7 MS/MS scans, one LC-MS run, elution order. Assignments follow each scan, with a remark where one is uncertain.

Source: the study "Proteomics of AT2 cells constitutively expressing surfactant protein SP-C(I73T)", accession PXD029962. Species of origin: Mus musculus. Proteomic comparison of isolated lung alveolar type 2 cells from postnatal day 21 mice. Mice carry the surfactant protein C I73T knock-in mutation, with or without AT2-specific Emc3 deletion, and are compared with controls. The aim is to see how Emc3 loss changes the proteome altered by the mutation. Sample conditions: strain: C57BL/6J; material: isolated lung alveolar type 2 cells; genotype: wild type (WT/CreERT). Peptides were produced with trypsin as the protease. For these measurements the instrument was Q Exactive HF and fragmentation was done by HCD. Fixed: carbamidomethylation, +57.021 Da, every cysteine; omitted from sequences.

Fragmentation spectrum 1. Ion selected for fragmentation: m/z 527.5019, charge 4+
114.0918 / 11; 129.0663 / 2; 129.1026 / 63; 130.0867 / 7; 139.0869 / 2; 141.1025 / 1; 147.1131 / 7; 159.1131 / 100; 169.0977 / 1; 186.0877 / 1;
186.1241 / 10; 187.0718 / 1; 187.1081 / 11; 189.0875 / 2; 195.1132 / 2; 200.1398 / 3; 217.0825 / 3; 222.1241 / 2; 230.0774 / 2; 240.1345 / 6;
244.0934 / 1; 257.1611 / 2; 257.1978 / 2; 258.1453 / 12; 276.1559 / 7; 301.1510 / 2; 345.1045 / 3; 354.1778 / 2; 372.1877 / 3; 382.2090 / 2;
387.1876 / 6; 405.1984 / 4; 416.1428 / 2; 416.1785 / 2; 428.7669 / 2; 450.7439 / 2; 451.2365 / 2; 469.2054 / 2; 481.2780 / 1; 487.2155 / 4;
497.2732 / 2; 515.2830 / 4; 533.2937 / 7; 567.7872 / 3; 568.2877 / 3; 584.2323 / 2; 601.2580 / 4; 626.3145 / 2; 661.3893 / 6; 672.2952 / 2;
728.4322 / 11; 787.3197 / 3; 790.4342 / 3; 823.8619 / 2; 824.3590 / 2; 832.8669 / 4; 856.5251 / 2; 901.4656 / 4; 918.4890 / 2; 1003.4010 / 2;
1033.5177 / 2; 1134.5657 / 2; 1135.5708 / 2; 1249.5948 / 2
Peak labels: -
ID: no reliable match

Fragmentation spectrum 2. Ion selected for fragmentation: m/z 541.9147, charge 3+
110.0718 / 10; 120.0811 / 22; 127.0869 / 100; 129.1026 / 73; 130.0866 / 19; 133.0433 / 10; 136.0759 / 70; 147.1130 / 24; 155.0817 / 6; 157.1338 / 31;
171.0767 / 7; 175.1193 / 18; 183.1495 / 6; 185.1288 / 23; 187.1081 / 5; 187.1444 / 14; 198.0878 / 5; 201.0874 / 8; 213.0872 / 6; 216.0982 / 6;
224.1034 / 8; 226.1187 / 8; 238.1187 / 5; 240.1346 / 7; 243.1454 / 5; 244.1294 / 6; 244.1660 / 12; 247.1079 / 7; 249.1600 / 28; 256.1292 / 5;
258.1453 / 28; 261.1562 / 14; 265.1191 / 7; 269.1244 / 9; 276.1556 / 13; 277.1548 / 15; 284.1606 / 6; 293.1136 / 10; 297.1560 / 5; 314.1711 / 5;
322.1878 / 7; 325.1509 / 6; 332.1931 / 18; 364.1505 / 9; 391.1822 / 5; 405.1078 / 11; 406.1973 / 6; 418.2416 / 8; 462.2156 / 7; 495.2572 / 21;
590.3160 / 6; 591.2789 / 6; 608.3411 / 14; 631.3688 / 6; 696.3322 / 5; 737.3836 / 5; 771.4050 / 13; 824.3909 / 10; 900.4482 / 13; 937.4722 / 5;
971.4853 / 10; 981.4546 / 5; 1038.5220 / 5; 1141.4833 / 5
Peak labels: -
ID: no reliable match
Several fragments fit a peptide of similar m/z: LAEYLYANK (2+, m/z 542.79): 147.1130 y1 | 185.1288 b2 | 261.1562 y2 | 314.1711 b3 | 332.1931 y3 | 495.2572 y4 | 590.3160 b5 | 608.3411 y5 | 771.4050 y6 | 900.4482 y7 | 971.4853 y8

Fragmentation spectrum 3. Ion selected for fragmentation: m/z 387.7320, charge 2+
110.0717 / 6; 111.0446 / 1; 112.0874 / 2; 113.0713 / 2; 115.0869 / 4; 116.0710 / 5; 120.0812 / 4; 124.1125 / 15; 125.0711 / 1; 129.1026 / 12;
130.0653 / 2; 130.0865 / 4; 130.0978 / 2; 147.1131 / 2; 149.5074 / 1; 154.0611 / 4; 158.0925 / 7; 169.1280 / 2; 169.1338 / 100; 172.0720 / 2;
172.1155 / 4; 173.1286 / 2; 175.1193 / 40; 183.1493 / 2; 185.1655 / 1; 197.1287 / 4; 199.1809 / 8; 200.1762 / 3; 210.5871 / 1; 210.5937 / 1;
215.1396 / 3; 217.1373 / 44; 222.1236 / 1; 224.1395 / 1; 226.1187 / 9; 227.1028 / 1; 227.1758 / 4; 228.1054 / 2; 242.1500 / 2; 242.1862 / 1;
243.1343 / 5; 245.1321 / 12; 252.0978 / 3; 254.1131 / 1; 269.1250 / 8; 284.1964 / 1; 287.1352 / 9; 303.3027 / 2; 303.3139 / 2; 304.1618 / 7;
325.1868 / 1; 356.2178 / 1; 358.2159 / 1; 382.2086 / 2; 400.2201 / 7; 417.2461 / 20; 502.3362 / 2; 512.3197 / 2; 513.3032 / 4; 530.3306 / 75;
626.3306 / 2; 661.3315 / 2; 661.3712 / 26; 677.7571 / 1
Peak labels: -
ID: none found

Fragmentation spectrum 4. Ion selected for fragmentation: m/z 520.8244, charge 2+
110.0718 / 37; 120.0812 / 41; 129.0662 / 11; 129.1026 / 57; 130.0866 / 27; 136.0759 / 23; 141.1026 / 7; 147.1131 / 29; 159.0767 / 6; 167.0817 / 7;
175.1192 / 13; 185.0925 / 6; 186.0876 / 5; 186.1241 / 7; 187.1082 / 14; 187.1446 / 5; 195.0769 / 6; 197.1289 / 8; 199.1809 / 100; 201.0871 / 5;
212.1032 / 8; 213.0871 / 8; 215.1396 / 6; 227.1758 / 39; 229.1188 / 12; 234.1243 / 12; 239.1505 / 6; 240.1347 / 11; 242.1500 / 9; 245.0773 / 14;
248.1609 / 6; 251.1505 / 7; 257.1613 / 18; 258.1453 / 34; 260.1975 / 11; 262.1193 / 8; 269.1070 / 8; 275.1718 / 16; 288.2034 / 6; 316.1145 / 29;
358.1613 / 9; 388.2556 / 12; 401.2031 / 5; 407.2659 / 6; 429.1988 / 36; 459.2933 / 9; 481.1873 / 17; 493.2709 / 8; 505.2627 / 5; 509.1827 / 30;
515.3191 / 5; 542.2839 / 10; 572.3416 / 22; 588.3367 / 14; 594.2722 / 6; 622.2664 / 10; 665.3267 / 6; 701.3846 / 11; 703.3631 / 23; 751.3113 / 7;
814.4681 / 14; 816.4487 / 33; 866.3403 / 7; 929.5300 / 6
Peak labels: 147.1131 y1 +K | 260.1975 y2 +L | 515.3191 y5 +PGT | 572.3416 y6 +G | 701.3846 y7 +E | 814.4681 y8 +L | 227.1758 b2 +IL | 129.1026 y1-H2O | 130.0866 y1-NH3 | 199.1809 a2 | 212.1032 int GPG
ID: ILLEGPGTLK
Posterior probability: 0.95
Residues the ladder does not order: P6-T8
Likely interfering peptide: LLIDEAIQK (2+, m/z 521.81): 275.1718 y2 | 388.2556 y3 | 459.2933 y4 | 588.3367 y5 | 703.3631 y6 | 816.4487 y7 | 929.5300 y8

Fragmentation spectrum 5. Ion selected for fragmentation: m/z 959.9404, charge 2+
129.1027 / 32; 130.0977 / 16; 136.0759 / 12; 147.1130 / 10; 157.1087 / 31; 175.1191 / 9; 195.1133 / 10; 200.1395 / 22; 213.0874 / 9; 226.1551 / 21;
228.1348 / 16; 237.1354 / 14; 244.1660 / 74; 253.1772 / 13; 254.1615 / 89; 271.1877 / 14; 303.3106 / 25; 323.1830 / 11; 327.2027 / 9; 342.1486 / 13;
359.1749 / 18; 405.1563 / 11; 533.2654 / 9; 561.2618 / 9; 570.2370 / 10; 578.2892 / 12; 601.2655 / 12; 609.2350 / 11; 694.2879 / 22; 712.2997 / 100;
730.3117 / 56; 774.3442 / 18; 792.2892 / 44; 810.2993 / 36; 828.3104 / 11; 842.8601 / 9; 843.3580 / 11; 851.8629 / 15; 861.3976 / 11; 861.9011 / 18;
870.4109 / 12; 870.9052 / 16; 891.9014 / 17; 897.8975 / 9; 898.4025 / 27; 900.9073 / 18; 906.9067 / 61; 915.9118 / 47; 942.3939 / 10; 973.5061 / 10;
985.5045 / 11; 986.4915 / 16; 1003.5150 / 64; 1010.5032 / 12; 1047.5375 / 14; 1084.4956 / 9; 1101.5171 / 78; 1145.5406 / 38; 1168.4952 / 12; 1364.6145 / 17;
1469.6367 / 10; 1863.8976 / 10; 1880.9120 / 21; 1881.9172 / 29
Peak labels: -
ID: unidentified

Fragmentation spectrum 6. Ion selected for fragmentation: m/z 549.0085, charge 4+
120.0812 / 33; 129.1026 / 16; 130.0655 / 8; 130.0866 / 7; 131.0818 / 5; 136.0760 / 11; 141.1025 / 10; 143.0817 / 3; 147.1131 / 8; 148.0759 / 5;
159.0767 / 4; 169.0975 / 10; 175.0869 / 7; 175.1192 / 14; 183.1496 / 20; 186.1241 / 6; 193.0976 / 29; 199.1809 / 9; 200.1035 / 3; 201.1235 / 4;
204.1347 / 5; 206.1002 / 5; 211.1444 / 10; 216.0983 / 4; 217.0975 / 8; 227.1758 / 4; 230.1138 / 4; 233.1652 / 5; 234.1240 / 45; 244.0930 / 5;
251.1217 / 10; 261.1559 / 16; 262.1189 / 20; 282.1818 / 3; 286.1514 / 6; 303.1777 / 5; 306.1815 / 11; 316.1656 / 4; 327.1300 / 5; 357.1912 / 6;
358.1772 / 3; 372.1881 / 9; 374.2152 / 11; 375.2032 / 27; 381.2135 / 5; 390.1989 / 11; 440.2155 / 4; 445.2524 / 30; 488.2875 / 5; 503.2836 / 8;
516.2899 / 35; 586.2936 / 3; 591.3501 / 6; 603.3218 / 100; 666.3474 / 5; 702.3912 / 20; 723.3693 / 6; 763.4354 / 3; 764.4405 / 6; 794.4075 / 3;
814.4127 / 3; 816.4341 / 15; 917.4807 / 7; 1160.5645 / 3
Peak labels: -
ID: no confident match

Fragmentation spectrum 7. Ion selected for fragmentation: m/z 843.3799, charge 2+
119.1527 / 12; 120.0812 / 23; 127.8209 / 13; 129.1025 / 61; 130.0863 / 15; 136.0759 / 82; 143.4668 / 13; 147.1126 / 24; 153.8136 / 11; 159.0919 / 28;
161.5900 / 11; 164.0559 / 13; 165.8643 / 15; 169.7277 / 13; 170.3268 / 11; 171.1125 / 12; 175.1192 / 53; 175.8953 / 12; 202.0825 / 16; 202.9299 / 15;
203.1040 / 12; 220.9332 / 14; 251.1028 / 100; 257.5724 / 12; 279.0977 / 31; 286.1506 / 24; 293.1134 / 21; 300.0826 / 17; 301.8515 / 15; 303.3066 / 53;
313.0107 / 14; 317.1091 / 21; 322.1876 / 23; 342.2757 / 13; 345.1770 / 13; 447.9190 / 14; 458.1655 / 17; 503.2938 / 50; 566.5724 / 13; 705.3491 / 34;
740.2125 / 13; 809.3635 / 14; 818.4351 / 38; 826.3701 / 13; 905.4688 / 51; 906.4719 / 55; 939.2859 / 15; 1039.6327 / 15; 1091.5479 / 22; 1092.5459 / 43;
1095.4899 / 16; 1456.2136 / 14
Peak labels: 175.1192 y1 +R | 503.2938 y4 +TVQ | 705.3491 y6 +SD | 818.4351 y7 +L | 905.4688 y8 +S | 1091.5479 y9 +W | 279.0977 b2 +DY | 286.1506 y2-NH3 | 251.1028 a2 | 202.0825 int SN | 317.1091 int SND | 136.0759 imm(Y) | 159.0919 imm(W) | 906.4719 y8 iso1
ID: DYSNDWSLSDTVQR
Posterior probability: 0.95
Residues the ladder does not order: D1-Y2, S3-D5, S9-D10, T11-Q13